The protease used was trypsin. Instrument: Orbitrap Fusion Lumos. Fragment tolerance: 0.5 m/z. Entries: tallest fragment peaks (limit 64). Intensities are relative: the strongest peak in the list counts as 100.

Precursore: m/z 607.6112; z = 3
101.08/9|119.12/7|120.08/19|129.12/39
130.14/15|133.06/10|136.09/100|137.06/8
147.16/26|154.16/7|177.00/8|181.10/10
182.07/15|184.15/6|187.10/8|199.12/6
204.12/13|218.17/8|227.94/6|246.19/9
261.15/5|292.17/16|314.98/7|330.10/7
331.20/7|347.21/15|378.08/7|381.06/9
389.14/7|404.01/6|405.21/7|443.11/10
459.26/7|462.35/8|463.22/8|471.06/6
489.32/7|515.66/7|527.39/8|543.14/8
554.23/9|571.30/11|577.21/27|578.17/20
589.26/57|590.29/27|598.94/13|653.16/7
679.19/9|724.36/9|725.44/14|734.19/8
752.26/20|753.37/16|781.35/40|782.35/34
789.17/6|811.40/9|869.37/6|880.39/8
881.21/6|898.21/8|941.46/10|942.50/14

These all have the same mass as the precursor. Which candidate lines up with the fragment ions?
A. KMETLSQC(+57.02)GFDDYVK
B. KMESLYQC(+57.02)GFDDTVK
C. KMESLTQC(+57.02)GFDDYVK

Candidate B. b and y ions matched: 6 for A, 14 for B and 7 for C.

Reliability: very strong, 99%
Peak identities: 101.08 [a1], 120.08 [imm(F)], 129.12 [y1-H2O], 136.09 [imm(Y)], 147.16 [y1], 246.19 [y2], 330.10 [y3-NH3], 347.21 [y3], 389.14 [b3], 459.26 [b4-NH3], 471.06 [y8(2+)], 571.30 [b5-H2O], 577.21 [y5], 589.26 [b5], 590.29 [b5+i], 724.36 [y6], 752.26 [b6], 781.35 [y7 or y13(2+)], 880.39 [b7], 881.21 [b7+i], 941.46 [y8]